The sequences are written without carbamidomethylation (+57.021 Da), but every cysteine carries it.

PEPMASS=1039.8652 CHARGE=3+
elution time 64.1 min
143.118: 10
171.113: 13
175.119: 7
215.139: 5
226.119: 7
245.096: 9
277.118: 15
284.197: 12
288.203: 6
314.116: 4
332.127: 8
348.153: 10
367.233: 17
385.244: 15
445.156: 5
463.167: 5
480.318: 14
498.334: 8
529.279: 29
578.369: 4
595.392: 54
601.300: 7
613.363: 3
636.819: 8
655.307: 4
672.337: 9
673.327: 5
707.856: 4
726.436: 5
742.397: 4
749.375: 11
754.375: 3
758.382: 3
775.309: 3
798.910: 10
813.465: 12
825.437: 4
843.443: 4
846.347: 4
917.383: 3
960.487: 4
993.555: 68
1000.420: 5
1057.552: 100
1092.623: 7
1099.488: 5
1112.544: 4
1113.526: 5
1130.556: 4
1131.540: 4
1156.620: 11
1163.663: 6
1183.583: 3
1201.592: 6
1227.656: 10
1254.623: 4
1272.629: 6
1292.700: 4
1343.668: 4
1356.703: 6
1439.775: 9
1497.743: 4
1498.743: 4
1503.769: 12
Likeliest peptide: AVLTIDETGTEAAAATVFEAVPM(+15.99)SMPPILR (confident)
Calculated monoisotopic mass: 3116.5774 Da; Precursor mass error: -1.2 ppm; Explained intensity: 82%; Bond coverage: 19 of 29; Organism: Mus musculus; Measured neutral mass: 3116.574 Da; Stretches of unproven order: A1-V2, I5-E7, G9-E11, A15-V17, P22-M23, P26-I28
Peaks accounted for:
| m/z | ion |
|---|---|
| 1057.552 | y(9) |
| 993.555 | y(9)-CH4SO |
| 595.392 | y(5) |
| 529.279 | y(9) 2+ |
| 367.233 | b(4)-H2O |
| 277.118 | int. FE |
| 385.244 | b(4) |
| 480.318 | b(5)-H2O |
| 171.113 | b(2) |
| 813.465 | y(7) |
| 284.197 | b(3) |
| 1503.769 | y(13) |
| 1156.620 | y(10) |
| 348.153 | int. FEA |
| 1227.656 | y(11) |
| 143.118 | a(2) |
| 245.096 | int. PM(+15.99) |
| 1439.775 | y(13)-CH4SO |
| 332.127 | int. PM(+15.99)S |
| 175.119 | y(1) |
| 1092.623 | y(10)-CH4SO |
| 288.203 | y(2) |
| 1356.703 | y(12) |
| 1163.663 | y(11)-CH4SO |
| 1201.592 | b(12) |
| 1272.629 | b(13) |
| 726.436 | y(6) |
| 215.139 | int. LT |
| 463.167 | int. PM(+15.99)SM |
| 825.437 | b(8)-H2O |
| 314.116 | int. PM(+15.99)S-H2O |
| 1112.544 | b(11)-H2O |
| 1254.623 | b(13)-H2O |
| 578.369 | y(5)-NH3 |
| 1498.743 | b(16)-H2O M+1 |
| 1497.743 | b(16)-H2O |
| 843.443 | b(8) |
| 742.397 | b(7) |
| 1292.700 | y(12)-CH4SO |
| 1130.556 | b(11) |
| 1343.668 | b(14) |
| 1183.583 | b(12)-H2O |

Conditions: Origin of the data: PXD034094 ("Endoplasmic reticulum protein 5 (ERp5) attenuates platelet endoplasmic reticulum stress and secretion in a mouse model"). The sample material stems from Mus musculus. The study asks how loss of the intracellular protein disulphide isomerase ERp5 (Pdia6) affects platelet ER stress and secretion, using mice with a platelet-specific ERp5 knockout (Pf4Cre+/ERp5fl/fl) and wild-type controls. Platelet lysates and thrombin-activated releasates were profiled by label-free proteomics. Experimental condition: genotype: wild type; material: platelet releasate; treatment: thrombin 0.5 U/ml; time: 5 min; sex: male. The protease here was trypsin. Data were collected with HCD fragmentation on Q Exactive HF.